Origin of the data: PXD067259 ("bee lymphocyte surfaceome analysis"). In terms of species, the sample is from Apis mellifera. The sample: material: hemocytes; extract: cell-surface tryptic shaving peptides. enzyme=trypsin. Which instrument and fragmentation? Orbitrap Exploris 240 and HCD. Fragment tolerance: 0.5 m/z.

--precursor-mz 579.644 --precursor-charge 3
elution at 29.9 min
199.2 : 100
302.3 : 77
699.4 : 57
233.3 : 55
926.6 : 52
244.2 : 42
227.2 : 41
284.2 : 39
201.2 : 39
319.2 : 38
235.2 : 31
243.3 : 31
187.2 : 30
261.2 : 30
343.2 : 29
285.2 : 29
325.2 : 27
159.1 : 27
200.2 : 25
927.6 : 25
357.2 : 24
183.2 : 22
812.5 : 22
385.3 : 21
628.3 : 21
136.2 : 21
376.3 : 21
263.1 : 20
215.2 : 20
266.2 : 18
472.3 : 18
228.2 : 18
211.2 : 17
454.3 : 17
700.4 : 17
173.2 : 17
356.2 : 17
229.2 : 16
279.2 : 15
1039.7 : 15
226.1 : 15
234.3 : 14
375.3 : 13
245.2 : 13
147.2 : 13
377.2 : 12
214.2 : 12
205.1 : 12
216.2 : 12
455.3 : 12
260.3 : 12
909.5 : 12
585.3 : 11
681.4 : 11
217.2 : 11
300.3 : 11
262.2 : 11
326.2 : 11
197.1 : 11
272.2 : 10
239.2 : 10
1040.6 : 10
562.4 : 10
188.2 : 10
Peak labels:
| m/z | ion |
|---|---|
| 147.2 | y1 +K |
| 284.2 | y2 +H |
| 385.3 | y3 +T |
| 628.3 | y5 +NE |
| 699.4 | y6 +A |
| 926.6 | y8 +NI |
| 1039.7 | y9 +I |
| 227.2 | b2 +II |
| 356.2 | b3 +E |
| 266.2 | y2-H2O |
| 909.5 | y8-NH3 |
| 199.2 | a2 |
| 681.4 | y6-H2O or b6-NH3 |
| 812.5 | y7 or y14²⁺ |
| 700.4 | y6 13C |
| 927.6 | y8 13C |
| 1040.6 | y9 13C |
First choice: IIEVNEINIANETHK
Assignment confidence: secure
Chemical formula: C75H125N21O26
Share of listed intensity explained: 33%
Backbone bonds with an ion: 9 of 14
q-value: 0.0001
Observed mass: 1735.910 Da
Residues whose order the peaks leave open: V4-E6, N8-I9, N11-E12